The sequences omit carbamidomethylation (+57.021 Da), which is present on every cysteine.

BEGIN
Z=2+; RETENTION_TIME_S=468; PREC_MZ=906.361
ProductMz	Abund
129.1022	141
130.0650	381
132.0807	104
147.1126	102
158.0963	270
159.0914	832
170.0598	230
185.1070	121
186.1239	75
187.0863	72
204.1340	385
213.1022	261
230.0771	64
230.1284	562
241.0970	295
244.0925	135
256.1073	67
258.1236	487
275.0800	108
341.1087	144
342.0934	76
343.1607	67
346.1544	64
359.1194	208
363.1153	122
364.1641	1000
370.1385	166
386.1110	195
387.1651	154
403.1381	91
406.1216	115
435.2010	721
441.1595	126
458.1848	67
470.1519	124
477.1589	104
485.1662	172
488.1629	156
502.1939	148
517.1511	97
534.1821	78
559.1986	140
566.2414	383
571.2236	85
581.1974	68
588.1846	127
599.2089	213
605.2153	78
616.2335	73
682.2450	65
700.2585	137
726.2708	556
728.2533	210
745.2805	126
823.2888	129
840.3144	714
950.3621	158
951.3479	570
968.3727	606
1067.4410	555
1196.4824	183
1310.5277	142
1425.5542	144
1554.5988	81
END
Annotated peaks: y1 at 147.1126; y2 at 204.1340; y3 at 364.1641; y4 at 435.2010; y5 at 566.2414; y6 at 726.2708; y7 at 840.3144; y8 at 968.3727; y9 at 1067.4410; y10 at 1196.4824; y11 at 1310.5277; y12 at 1425.5542; y13 at 1554.5988; b2 at 258.1236; b3 at 387.1651; b4 at 502.1939; b5 at 616.2335; b6 at 745.2805; y1-H2O at 129.1022; y2-H2O at 186.1239; y3-H2O at 346.1544; y7-NH3 at 823.2888; y8-NH3 at 951.3479; b5-NH3 at 599.2089; b6-NH3 at 728.2533; a2 at 230.1284; DN internal at 230.0771; NE internal at 244.0925; NC internal at 275.0800; EDN-H2O internal at 341.1087; NEV internal at 343.1607; EDN internal at 359.1194; CMA internal at 363.1153; QNC internal at 403.1381; NCM internal at 406.1216; DNEV internal at 458.1848; NCMA internal at 477.1589; EDNE internal at 488.1629; QNCM internal at 534.1821; imm(W) at 159.0914
ID: WAEDNEVQNCMACGK
Confidence in the match: 99%
Chemical formula: C72H110N22O27S3 | Measured neutral mass: 1810.707 Da

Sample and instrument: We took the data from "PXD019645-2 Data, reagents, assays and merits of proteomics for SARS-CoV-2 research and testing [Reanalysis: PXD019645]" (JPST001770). Proteins were proteolysed with trypsin. Instrument | Orbitrap Fusion Lumos.